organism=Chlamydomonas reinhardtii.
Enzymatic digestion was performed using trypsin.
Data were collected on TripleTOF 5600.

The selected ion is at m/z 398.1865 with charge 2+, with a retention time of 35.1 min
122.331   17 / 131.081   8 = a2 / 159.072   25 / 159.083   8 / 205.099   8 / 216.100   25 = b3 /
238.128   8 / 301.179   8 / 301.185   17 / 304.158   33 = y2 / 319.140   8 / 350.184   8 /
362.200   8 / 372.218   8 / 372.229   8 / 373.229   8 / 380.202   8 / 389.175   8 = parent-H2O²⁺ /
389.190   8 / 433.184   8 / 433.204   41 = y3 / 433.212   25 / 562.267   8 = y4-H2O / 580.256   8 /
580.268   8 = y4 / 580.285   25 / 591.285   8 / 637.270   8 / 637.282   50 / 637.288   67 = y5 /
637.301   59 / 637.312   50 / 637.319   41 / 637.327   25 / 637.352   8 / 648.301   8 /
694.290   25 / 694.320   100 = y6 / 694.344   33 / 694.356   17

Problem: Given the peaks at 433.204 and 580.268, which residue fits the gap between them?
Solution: Here the gap is 147.064, a match for phenylalanine (F) with its residue mass of 147.068.

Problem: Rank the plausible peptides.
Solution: TGGFEER
Chance of being right: 98%

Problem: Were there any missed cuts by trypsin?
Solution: No missed sites.

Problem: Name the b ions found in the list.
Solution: b3.

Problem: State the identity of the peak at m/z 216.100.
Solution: m/z 216.100 is b3: the first 3 residues (TGG), charge 1+.

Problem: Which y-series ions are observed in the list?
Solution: y2, y3, y4, y5 and y6.